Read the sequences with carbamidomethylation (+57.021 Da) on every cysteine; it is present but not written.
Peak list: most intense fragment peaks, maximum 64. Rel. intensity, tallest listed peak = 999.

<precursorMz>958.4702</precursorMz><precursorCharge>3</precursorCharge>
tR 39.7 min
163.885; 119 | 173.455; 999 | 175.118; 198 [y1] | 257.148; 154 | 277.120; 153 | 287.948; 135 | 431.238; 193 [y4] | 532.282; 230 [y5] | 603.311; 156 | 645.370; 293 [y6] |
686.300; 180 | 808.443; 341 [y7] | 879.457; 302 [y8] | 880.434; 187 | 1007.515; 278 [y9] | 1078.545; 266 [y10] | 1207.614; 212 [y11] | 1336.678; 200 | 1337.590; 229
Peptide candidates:
- CGM(ox)TTVLTLTGVSSLEEAQAYLTAGQR, 0.90
Matched intensity: 48%

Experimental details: Taxon: Mus musculus. Experimental condition: material: cerebral cortex; treatment: naive (no nerve injury); fraction: 5. Protease: trypsin. Run on Orbitrap Fusion, fragmented with HCD.